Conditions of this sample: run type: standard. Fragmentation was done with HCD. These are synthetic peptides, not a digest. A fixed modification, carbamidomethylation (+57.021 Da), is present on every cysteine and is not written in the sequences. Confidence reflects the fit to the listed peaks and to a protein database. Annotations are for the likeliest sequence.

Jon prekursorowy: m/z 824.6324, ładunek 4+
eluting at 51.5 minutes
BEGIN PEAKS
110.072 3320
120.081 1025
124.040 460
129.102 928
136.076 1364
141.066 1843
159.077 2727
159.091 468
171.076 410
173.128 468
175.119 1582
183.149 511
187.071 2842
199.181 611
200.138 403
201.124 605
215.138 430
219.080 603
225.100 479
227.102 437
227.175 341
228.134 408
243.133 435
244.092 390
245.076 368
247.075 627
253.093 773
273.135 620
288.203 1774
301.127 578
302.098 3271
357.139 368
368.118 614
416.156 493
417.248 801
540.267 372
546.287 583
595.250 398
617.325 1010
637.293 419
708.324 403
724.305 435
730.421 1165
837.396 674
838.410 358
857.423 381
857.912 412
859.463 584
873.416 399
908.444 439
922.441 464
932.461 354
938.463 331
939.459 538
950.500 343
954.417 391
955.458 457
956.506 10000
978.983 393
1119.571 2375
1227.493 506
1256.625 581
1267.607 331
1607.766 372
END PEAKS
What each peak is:
- 110.07: imm H
- 136.08: imm Y
- 159.08: a2
- 173.13: internal SL-CO
- 175.12: y1
- 187.07: b2
- 199.18: internal LL-CO
- 200.14: internal NL-CO
- 201.12: internal SL
- 215.14: internal LE-CO
- 219.08: internal DM-CO
- 225.10: internal DH-CO
- 227.10: internal PE
- 227.18: internal LL
- 228.13: internal NL
- 243.13: internal LE
- 244.09: internal EN
- 245.08: internal ED
- 247.08: internal DM
- 253.09: internal DH
- 273.14: internal HY-CO
- 288.20: y2
- 301.13: internal HY
- 302.10: b3
- 368.12: internal DDH
- 416.16: internal DHY
- 417.25: y3
- 540.27: internal PELAE
- 546.29: y4
- 617.33: y5
- 859.46: y7
- 954.42: b17-NH3++
- 956.51: y8
- 1119.57: y9
- 1227.49: b11
- 1256.63: y10
Call: GEDMASTRYESLLENLDDHYPELAEELR
Conf.: very high, 99%
Mods: none
Share of listed intensity explained: 74%
Observed mass: 3294.500 Da